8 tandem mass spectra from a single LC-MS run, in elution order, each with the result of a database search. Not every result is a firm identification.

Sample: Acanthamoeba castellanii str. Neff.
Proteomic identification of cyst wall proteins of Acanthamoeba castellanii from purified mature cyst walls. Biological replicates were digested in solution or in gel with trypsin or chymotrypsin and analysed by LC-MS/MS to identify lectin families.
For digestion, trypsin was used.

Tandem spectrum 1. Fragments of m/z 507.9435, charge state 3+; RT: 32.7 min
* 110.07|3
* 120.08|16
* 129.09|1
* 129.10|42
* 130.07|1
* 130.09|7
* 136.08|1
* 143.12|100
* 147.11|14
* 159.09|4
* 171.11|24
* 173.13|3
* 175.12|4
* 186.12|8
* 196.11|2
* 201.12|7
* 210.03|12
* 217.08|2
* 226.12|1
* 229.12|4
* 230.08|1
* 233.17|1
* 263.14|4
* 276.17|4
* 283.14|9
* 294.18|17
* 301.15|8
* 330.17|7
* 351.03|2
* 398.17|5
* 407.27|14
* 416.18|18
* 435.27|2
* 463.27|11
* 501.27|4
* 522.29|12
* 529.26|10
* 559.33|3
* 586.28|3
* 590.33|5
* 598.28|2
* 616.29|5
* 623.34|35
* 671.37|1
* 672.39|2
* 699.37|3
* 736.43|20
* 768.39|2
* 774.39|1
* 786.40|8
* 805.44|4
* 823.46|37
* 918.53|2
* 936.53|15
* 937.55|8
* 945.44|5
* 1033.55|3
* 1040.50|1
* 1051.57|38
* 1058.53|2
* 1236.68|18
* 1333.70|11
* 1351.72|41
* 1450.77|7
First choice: AVDGKDLSLTDLFK, confident, 99%
What each peak is:
* 110.07|3 unknown
* 120.08|16 F immonium
* 129.09|1 unknown
* 129.10|42 y1-H2O
* 130.07|1 unknown
* 130.09|7 y1-NH3
* 136.08|1 unknown
* 143.12|100 a2
* 147.11|14 y1
* 159.09|4 unknown
* 171.11|24 b2
* 173.13|3 int LS-CO
* 175.12|4 unknown
* 186.12|8 int GK
* 196.11|2 unknown
* 201.12|7 int LS
* 210.03|12 unknown
* 217.08|2 int TD
* 226.12|1 unknown
* 229.12|4 int DL
* 230.08|1 unknown
* 233.17|1 unknown
* 263.14|4 unknown
* 276.17|4 y2-H2O
* 283.14|9 unknown
* 294.18|17 y2
* 301.15|8 int DGK
* 330.17|7 int LTD
* 351.03|2 unknown
* 398.17|5 unknown
* 407.27|14 y3
* 416.18|18 int DGKD
* 435.27|2 unknown
* 463.27|11 unknown
* 501.27|4 unknown
* 522.29|12 y4
* 529.26|10 unknown
* 559.33|3 unknown
* 586.28|3 b6
* 590.33|5 y10(2+)
* 598.28|2 unknown
* 616.29|5 unknown
* 623.34|35 y5
* 671.37|1 a7
* 672.39|2 unknown
* 699.37|3 b7
* 736.43|20 y6
* 768.39|2 b8-H2O
* 774.39|1 unknown
* 786.40|8 b8
* 805.44|4 y7-H2O
* 823.46|37 y7
* 918.53|2 y8-H2O
* 936.53|15 y8
* 937.55|8 unknown
* 945.44|5 unknown
* 1033.55|3 y9-H2O
* 1040.50|1 unknown
* 1051.57|38 y9
* 1058.53|2 unknown
* 1236.68|18 y11
* 1333.70|11 y12-H2O
* 1351.72|41 y12
* 1450.77|7 y13

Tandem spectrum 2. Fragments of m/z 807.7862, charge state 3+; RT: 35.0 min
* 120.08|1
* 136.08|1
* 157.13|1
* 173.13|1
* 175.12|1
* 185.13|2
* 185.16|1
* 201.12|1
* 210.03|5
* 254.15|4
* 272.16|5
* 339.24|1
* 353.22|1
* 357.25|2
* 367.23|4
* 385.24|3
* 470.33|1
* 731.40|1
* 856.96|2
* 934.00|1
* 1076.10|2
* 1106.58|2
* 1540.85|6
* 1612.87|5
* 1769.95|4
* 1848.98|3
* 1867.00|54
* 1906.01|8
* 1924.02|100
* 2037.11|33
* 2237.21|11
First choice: LASLLGPGTAPSRENLLSELNIR, fairly confident, 90%
What each peak is:
* 120.08|1 unknown
* 136.08|1 unknown
* 157.13|1 a2
* 173.13|1 int SL-CO
* 175.12|1 y1
* 185.13|2 b2
* 185.16|1 unknown
* 201.12|1 int SL
* 210.03|5 unknown
* 254.15|4 b3-H2O
* 272.16|5 b3
* 339.24|1 unknown
* 353.22|1 unknown
* 357.25|2 a4
* 367.23|4 b4-H2O
* 385.24|3 b4
* 470.33|1 unknown
* 731.40|1 y6
* 856.96|2 y15(2+)
* 934.00|1 y17(2+)
* 1076.10|2 unknown
* 1106.58|2 unknown
* 1540.85|6 y13
* 1612.87|5 unknown
* 1769.95|4 y16
* 1848.98|3 y17-H2O
* 1867.00|54 y17
* 1906.01|8 y18-H2O
* 1924.02|100 y18
* 2037.11|33 y19
* 2237.21|11 y21

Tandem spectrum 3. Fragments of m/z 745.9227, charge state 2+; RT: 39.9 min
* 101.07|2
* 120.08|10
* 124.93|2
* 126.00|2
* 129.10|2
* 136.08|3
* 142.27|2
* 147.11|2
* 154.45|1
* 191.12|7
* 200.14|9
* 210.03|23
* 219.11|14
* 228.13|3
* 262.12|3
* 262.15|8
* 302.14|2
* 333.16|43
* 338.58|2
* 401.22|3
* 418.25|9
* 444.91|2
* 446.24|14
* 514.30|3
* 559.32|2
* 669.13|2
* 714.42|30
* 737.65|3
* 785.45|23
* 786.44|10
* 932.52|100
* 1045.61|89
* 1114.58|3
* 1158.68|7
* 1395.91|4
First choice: AFNIIFAPLIESR, confident, 99%
What each peak is:
* 101.07|2 unknown
* 120.08|10 F immonium
* 124.93|2 unknown
* 126.00|2 unknown
* 129.10|2 unknown
* 136.08|3 unknown
* 142.27|2 unknown
* 147.11|2 unknown
* 154.45|1 unknown
* 191.12|7 a2
* 200.14|9 int NI-CO
* 210.03|23 unknown
* 219.11|14 b2
* 228.13|3 int NI
* 262.12|3 int FN
* 262.15|8 y2
* 302.14|2 unknown
* 333.16|43 b3
* 338.58|2 unknown
* 401.22|3 unknown
* 418.25|9 a4
* 444.91|2 unknown
* 446.24|14 b4
* 514.30|3 y9-H2O(2+)
* 559.32|2 b5
* 669.13|2 unknown
* 714.42|30 y6
* 737.65|3 unknown
* 785.45|23 y7
* 786.44|10 unknown
* 932.52|100 y8
* 1045.61|89 y9
* 1114.58|3 unknown
* 1158.68|7 y10
* 1395.91|4 unknown

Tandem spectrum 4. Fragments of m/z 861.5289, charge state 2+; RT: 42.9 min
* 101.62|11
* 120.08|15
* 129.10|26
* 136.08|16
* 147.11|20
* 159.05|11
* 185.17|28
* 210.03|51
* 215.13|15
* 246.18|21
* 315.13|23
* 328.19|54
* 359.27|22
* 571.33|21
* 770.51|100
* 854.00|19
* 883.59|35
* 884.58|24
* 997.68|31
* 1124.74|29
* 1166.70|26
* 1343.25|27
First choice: LVDAGAAQLLGQLLLVK, fairly confident, 90%
What each peak is:
* 101.62|11 unknown
* 120.08|15 unknown
* 129.10|26 y1-H2O
* 136.08|16 unknown
* 147.11|20 y1
* 159.05|11 unknown
* 185.17|28 a2
* 210.03|51 unknown
* 215.13|15 unknown
* 246.18|21 y2
* 315.13|23 int DAGA
* 328.19|54 b3
* 359.27|22 y3
* 571.33|21 unknown
* 770.51|100 y7
* 854.00|19 unknown
* 883.59|35 y8
* 884.58|24 unknown
* 997.68|31 unknown
* 1124.74|29 y10
* 1166.70|26 unknown
* 1343.25|27 unknown

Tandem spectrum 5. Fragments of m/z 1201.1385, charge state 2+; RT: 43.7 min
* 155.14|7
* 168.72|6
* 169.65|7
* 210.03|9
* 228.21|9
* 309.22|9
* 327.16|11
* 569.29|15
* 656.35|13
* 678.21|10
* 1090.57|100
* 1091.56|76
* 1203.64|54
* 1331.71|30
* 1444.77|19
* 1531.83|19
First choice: SLTPTQLESLQLPVMEFLAQR, tentative, 60%
What each peak is:
* 155.14|7 unknown
* 168.72|6 unknown
* 169.65|7 unknown
* 210.03|9 unknown
* 228.21|9 unknown
* 309.22|9 unknown
* 327.16|11 int PTQ
* 569.29|15 int PTQLE
* 656.35|13 unknown
* 678.21|10 unknown
* 1090.57|100 y9
* 1091.56|76 unknown
* 1203.64|54 y10
* 1331.71|30 y11
* 1444.77|19 unknown
* 1531.83|19 y13

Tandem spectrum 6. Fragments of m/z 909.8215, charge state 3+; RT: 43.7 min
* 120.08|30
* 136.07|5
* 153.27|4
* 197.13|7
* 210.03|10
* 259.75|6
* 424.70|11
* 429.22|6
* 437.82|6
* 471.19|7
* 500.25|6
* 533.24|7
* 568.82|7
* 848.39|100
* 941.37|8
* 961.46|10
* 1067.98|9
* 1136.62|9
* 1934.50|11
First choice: SLGPMVPELVILPVYSALPSEMQTR, tentative, 60%
What each peak is:
* 120.08|30 unknown
* 136.07|5 Y immonium
* 153.27|4 unknown
* 197.13|7 int VP
* 210.03|10 unknown
* 259.75|6 unknown
* 424.70|11 y7(2+)
* 429.22|6 unknown
* 437.82|6 unknown
* 471.19|7 unknown
* 500.25|6 unknown
* 533.24|7 unknown
* 568.82|7 unknown
* 848.39|100 y7
* 941.37|8 unknown
* 961.46|10 y8
* 1067.98|9 unknown
* 1136.62|9 b11
* 1934.50|11 unknown

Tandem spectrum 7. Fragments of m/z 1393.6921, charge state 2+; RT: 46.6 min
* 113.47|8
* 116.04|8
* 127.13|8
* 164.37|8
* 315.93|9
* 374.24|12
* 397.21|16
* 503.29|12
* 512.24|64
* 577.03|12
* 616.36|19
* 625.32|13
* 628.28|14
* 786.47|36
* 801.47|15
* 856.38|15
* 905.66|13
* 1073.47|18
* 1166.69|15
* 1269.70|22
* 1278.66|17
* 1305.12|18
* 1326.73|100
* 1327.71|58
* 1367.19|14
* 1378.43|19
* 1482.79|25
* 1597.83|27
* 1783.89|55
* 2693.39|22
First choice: AC(cam)PEGIDLFWDGVGGPTLDAVLENLK, fairly confident, 90%
What each peak is:
* 113.47|8 unknown
* 116.04|8 unknown
* 127.13|8 unknown
* 164.37|8 unknown
* 315.93|9 unknown
* 374.24|12 y3
* 397.21|16 int PEGI
* 503.29|12 y4
* 512.24|64 int PEGID
* 577.03|12 unknown
* 616.36|19 y5
* 625.32|13 int PEGIDL
* 628.28|14 b6
* 786.47|36 y7
* 801.47|15 unknown
* 856.38|15 b8
* 905.66|13 unknown
* 1073.47|18 unknown
* 1166.69|15 unknown
* 1269.70|22 y12
* 1278.66|17 unknown
* 1305.12|18 unknown
* 1326.73|100 y13
* 1327.71|58 unknown
* 1367.19|14 unknown
* 1378.43|19 unknown
* 1482.79|25 y15
* 1597.83|27 y16
* 1783.89|55 y17
* 2693.39|22 unknown

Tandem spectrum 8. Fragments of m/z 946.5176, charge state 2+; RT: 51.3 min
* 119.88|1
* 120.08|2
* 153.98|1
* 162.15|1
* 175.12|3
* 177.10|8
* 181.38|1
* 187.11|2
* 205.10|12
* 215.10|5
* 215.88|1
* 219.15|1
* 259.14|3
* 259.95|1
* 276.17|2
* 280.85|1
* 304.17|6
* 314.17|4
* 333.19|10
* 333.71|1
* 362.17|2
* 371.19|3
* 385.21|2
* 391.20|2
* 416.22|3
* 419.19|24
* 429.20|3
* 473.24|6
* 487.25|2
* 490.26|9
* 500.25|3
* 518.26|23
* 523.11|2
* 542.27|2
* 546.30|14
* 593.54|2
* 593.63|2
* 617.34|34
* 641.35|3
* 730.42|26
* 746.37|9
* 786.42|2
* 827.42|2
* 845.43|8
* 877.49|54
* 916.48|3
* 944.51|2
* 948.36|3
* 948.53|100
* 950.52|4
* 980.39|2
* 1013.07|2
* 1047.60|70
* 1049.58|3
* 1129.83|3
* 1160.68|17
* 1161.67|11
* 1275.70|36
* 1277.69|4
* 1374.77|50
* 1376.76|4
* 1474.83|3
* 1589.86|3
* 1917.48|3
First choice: GFVDVVDLVAFLANVGTR, confident, 99%
What each peak is:
* 119.88|1 unknown
* 120.08|2 F immonium
* 153.98|1 unknown
* 162.15|1 unknown
* 175.12|3 y1
* 177.10|8 a2
* 181.38|1 unknown
* 187.11|2 int VD-CO
* 205.10|12 b2
* 215.10|5 int VD
* 215.88|1 unknown
* 219.15|1 unknown
* 259.14|3 y2-NH3
* 259.95|1 unknown
* 276.17|2 y2
* 280.85|1 unknown
* 304.17|6 b3
* 314.17|4 int VDV
* 333.19|10 y3
* 333.71|1 unknown
* 362.17|2 int FVD
* 371.19|3 unknown
* 385.21|2 unknown
* 391.20|2 a4
* 416.22|3 unknown
* 419.19|24 b4
* 429.20|3 int DVVD
* 473.24|6 unknown
* 487.25|2 unknown
* 490.26|9 a5
* 500.25|3 b5-H2O
* 518.26|23 b5
* 523.11|2 unknown
* 542.27|2 unknown
* 546.30|14 y5
* 593.54|2 unknown
* 593.63|2 unknown
* 617.34|34 unknown
* 641.35|3 unknown
* 730.42|26 y7
* 746.37|9 unknown
* 786.42|2 unknown
* 827.42|2 unknown
* 845.43|8 b8
* 877.49|54 y8
* 916.48|3 unknown
* 944.51|2 b9
* 948.36|3 unknown
* 948.53|100 y9
* 950.52|4 unknown
* 980.39|2 unknown
* 1013.07|2 unknown
* 1047.60|70 y10
* 1049.58|3 unknown
* 1129.83|3 unknown
* 1160.68|17 y11
* 1161.67|11 unknown
* 1275.70|36 b12
* 1277.69|4 unknown
* 1374.77|50 y13
* 1376.76|4 unknown
* 1474.83|3 unknown
* 1589.86|3 unknown
* 1917.48|3 unknown